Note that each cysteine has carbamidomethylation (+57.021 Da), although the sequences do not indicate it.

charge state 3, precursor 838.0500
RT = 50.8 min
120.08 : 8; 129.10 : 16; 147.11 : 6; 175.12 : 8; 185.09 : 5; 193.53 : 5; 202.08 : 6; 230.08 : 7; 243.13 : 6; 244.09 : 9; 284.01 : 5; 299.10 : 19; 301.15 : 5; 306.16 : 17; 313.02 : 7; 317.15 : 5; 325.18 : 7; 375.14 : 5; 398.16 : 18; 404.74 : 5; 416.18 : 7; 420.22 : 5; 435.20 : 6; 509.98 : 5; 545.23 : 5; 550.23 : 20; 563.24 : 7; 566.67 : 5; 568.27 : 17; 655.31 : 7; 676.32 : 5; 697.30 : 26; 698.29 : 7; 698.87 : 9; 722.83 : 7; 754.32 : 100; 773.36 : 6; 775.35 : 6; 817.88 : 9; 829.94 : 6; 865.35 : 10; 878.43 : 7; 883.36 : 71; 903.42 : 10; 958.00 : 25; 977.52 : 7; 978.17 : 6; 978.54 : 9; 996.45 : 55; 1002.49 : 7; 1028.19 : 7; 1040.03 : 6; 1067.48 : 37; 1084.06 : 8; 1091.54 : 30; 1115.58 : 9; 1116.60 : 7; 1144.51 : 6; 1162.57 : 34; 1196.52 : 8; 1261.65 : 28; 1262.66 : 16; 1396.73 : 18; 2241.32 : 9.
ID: VSNFDLNSPLNNEALEGFDEMR picked at isotope +1 (weak) or VSNFDLN[+0.9840]SPLNNEALEGFDEMR (very weak)
Annotated peaks (top candidate): imm. F 120.08, y1 175.12, internal SP 185.09, internal SN 202.08, internal LE 243.13, internal NE 244.09, b3 301.15, y2 306.16, y3 435.20, b5-H2O 545.23, y4 550.23, b5 563.24, internal PLNNE 568.27, b6 676.32, y5 697.30, y6 754.32, y14++ 817.88, y7-H2O 865.35, y7 883.36, y8 996.45, y9 1067.48, y10 1196.52

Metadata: Species: Homo sapiens. Peptides were fragmented with HCD.